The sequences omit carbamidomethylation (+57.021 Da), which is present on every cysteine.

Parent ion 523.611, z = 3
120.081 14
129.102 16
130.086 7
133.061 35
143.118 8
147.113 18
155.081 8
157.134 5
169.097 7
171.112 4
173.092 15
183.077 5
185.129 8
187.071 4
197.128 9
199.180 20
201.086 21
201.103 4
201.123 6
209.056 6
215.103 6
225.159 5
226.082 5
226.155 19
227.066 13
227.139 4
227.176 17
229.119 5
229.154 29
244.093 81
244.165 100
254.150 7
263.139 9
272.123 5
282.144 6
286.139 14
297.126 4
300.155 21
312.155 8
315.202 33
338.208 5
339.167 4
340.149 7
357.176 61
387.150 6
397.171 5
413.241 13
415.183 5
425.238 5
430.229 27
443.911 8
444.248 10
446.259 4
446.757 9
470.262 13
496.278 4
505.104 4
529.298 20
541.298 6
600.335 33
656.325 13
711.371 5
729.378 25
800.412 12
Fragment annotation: 147.113 y1; 244.165 y2; 315.202 y3; 430.229 y4; 529.298 y5; 600.335 y6; 729.378 y7; 800.412 y8; 244.093 b2; 357.176 b3; 470.262 b4; 541.298 b5; 656.325 b6; 129.102 y1-H2O; 130.086 y1-NH3; 226.155 y2-H2O; 227.139 y2-NH3; 711.371 y7-H2O; 226.082 b2-H2O; 227.066 b2-NH3; 339.167 b3-H2O; 340.149 b3-NH3; 143.118 internal AV-CO; 157.134 internal IA-CO; 169.097 internal AP; 171.112 internal AV; 173.092 internal AE-CO; 183.077 internal AE-H2O; 185.129 internal IA; 187.071 internal AD; 199.180 internal LI-CO; 201.086 internal AE; 201.123 internal DL-CO; 215.103 internal VD; 227.176 internal LI; 229.119 internal DL; 272.123 internal AEA; 286.139 internal AVD; 300.155 internal IAD; 413.241 internal LIAD; 415.183 internal EAVD
Rank 1: DQLIADLAEAVDAPK - firm, 99%
Modifications: none; Elemental formula: C68H113N17O25; Calculated monoisotopic mass: 1567.8094 Da; Intensity explained: 77%; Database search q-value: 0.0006; Stretches of unproven order: D1-Q2

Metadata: The protein sample was treated with trypsin for digestion. Measured on Q Exactive (HCD).